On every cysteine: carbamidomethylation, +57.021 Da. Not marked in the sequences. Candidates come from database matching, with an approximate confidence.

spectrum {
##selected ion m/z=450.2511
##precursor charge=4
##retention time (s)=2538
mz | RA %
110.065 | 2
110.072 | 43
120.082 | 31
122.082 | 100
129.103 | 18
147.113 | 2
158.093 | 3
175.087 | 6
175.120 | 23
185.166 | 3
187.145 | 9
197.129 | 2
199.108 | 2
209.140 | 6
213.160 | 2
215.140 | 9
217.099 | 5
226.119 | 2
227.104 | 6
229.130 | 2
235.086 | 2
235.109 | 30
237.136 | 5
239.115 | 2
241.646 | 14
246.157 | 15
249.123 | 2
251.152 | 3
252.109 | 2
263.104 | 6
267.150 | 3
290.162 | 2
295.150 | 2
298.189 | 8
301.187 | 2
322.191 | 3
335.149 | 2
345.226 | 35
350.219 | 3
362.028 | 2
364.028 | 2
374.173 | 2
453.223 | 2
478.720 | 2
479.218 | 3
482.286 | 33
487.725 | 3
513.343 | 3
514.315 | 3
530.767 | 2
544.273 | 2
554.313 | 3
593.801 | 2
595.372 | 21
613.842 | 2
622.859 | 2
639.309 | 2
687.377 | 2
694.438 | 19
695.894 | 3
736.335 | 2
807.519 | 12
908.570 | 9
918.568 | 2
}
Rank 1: KDFFTNHTLVLHVAR
Est. probability: 0.99
Theoretical neutral mass: 1796.9686 Da
Precursor error: +3.7 ppm
Backbone bonds with an ion: 9 of 14
Source protein: Protein-arginine deiminase type-4 (PADI4, Q9UM07)
Protein positions: 191-205
Precursor neutral mass: 1796.975 Da
Annotated peaks:
| m/z | ion |
|---|---|
| 110.072 | immonium H |
| 345.226 | y3+ |
| 482.286 | y4+ |
| 120.082 | immonium F |
| 235.109 | int(DF-CO) |
| 175.120 | y1+ |
| 595.372 | y5+ |
| 694.438 | y6+ |
| 246.157 | y2+ |
| 241.646 | y4++ |
| 807.519 | y7+ |
| 187.145 | int(TL-CO) |
| 215.140 | int(TL) |
| 908.570 | y8+ |
| 298.189 | y5++ |
| 263.104 | int(DF) |
| 227.104 | b2-NH3+ |
| 209.140 | int(HV-CO) |
| 237.136 | int(HV) |
| 185.166 | int(LV-CO) |
| 158.093 | y1-NH3+ |
| 514.315 | y9-H2O++ |
| 350.219 | int(VLH) |
| 251.152 | int(LH) |
| 487.725 | b8-NH3++ |
| 239.115 | int(HT) |
| 252.109 | int(NH) |
| 229.130 | y2-NH3+ |
| 736.335 | b6-NH3+ |
| 639.309 | b5+ |
| 374.173 | b3-NH3+ |
| 249.123 | int(FT) |
| 197.129 | int(TL-H2O) |
| 593.801 | b10-NH3++ |
| 213.160 | int(LV) |
| 226.119 | b2-H2O+ |

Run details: The sample material stems from Homo sapiens. Acquired with HCD fragmentation.